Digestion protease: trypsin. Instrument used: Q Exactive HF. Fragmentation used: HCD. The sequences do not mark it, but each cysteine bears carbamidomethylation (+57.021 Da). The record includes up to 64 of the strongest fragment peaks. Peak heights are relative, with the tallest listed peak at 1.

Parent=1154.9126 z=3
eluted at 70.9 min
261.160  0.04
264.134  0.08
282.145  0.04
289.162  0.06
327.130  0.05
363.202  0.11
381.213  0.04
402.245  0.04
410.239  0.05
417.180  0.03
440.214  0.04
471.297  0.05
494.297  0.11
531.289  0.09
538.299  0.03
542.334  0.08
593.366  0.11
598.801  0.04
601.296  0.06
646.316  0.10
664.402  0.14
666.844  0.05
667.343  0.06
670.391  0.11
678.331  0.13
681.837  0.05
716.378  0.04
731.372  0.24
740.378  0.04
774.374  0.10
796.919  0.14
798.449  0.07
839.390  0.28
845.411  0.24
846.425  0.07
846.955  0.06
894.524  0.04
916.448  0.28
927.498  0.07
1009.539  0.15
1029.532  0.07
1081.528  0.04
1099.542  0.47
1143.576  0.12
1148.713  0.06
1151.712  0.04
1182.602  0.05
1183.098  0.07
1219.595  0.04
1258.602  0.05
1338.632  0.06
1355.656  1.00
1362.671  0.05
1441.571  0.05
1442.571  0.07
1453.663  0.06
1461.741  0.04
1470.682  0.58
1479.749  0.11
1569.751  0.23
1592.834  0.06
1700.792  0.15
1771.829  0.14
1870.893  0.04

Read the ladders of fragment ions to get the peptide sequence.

Charge 3+ and m/z 1154.9126 put the neutral mass of the precursor at 3461.716 Da.

Take water plus a proton (19.018) as the start and read the y series from the C-terminus:
y2 289.162: +270.144 = a gap that fits N + R (order open)
y3 402.245: +113.083 = L/I
y4 531.289: +129.044 = E
y5 646.316: +115.027 = D
y6 774.374: +128.058 = Q
y7 845.411: +71.037 = A
y8 916.448: +71.037 = A
y9 1029.532: +113.084 = L/I
y10 1143.576: +114.044 = N
y11 1258.602: +115.026 = D
y12 1355.656: +97.054 = P
y13 1470.682: +115.026 = D
y14 1569.751: +99.069 = V
y15 1700.792: +131.041 = M
y16 1771.829: +71.037 = A
y17 1870.893: +99.064 = V
From the final y ion to the full peptide (MH+): 1591.83 = a gap of unknown composition

b ladder from the N-terminus, baseline proton = 1.007:
b2 261.160: +260.153 = a gap that fits F + L/I (order open)
b4 471.297: +210.137 = a gap that fits L/I + P (order open)
b5 542.334: +71.037 = A
b6 670.391: +128.057 = Q
b7 798.449: +128.058 = Q
b8 927.498: +129.049 = E
b10 1099.542: +172.044 = a gap that fits D + G (order open)
b ion 1479.749: +380.207 = a gap of unknown composition
b ion 1592.834: +113.085 = L/I

Sequence with mass gaps: {260.153}{210.137}AQQE{172.044}{380.207}LVAMVDPDNLAAQDEL{270.144}. Mass does not tell L from I, so L stands for either.

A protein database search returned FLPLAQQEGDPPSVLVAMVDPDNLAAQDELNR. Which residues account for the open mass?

FL accounts for the 260.153 gap (calc. 260.152).
PL accounts for the 210.137 gap (calc. 210.137).
GD accounts for the 172.044 gap (calc. 172.048).
PPSV accounts for the 380.207 gap (calc. 380.206).
NR accounts for the 270.144 gap (calc. 270.144).
Total: 3461.714 Da calculated, 3461.716 Da from the precursor.

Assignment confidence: 99%
Peak labels: 261.160 b2; 264.134 internal PPS-H2O; 282.145 internal PPS; 289.162 y2; 327.130 internal PDN; 381.213 internal PPSV; 402.245 y3; 410.239 internal PLAQ; 417.180 internal AMVD; 440.214 internal PDNL; 471.297 b4; 494.297 internal PPSVL; 531.289 y4; 538.299 internal PLAQQ; 542.334 b5; 593.366 internal PPSVLV; 646.316 y5; 667.343 internal PLAQQE; 670.391 b6; 678.331 y12 2+; 774.374 y6; 798.449 b7; 845.411 y7; 916.448 y8; 927.498 b8; 1029.532 y9; 1081.528 b10-H2O; 1099.542 b10; 1143.576 y10; 1182.602 y22 2+; 1183.098 y22 2+ isotope; 1258.602 y11; 1338.632 y12-NH3; 1355.656 y12; 1362.671 b13-H2O; 1453.663 y13-NH3; 1461.741 b14-H2O; 1470.682 y13; 1479.749 b14; 1569.751 y14; 1592.834 b15; 1700.792 y15; 1771.829 y16; 1870.893 y17